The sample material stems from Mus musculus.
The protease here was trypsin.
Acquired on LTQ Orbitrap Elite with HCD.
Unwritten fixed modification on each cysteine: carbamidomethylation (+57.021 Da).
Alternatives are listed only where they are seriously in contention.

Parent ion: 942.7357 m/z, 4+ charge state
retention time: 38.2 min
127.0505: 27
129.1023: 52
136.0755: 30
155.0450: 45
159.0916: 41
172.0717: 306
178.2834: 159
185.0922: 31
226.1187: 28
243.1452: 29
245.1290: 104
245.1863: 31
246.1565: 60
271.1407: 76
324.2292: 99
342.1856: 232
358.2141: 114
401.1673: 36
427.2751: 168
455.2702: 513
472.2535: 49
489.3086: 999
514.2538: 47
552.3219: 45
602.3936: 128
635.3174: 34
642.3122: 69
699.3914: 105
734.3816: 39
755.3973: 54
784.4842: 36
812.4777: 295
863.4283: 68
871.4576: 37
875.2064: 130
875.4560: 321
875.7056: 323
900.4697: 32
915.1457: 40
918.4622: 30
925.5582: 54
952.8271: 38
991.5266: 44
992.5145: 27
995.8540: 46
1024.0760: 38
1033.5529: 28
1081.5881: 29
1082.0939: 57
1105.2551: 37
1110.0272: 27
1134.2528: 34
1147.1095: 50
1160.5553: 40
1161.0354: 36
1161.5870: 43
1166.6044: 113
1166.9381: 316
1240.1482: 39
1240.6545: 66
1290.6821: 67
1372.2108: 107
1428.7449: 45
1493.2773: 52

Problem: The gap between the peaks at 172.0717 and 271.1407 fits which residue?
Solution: The step is 99.0690; valine (V) has residue mass 99.0684 and matches it.

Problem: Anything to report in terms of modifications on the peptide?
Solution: Negative.

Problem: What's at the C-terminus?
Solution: R, arginine.

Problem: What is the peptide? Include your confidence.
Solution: GNVPSSELQIYTWMDATLKELTSLVKEVYPEAR
Probability: 0.99

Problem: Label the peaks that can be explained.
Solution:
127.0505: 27 ?
129.1023: 52 ?
136.0755: 30 imm Y
155.0450: 45 b2-NH3
159.0916: 41 imm W
172.0717: 306 b2
178.2834: 159 ?
185.0922: 31 ?
226.1187: 28 ?
243.1452: 29 a3
245.1290: 104 ?
245.1863: 31 ?
246.1565: 60 y2
271.1407: 76 b3
324.2292: 99 ?
342.1856: 232 ?
358.2141: 114 ?
401.1673: 36 internal-PSSE
427.2751: 168 ?
455.2702: 513 ?
472.2535: 49 y4
489.3086: 999 ?
514.2538: 47 internal-PSSEL
552.3219: 45 ?
602.3936: 128 ?
635.3174: 34 y5
642.3122: 69 internal-PSSELQ
699.3914: 105 ?
734.3816: 39 y6
755.3973: 54 ?
784.4842: 36 ?
812.4777: 295 ?
863.4283: 68 y7
871.4576: 37 ?
875.2064: 130 y30++++
875.4560: 321 y30++++ 13C
875.7056: 323 y30++++ 13C2
900.4697: 32 ?
915.1457: 40 y23+++
918.4622: 30 ?
925.5582: 54 ?
952.8271: 38 y24+++
991.5266: 44 y8
992.5145: 27 ?
995.8540: 46 ?
1024.0760: 38 y18++
1033.5529: 28 ?
1081.5881: 29 y19++
1082.0939: 57 y19++ 13C
1105.2551: 37 y28+++
1110.0272: 27 ?
1134.2528: 34 y29+++
1147.1095: 50 y20++
1160.5553: 40 ?
1161.0354: 36 ?
1161.5870: 43 ?
1166.6044: 113 y30+++
1166.9381: 316 y30+++ 13C
1240.1482: 39 y21++
1240.6545: 66 y21++ 13C
1290.6821: 67 ?
1372.2108: 107 y23++
1428.7449: 45 y24++
1493.2773: 52 ?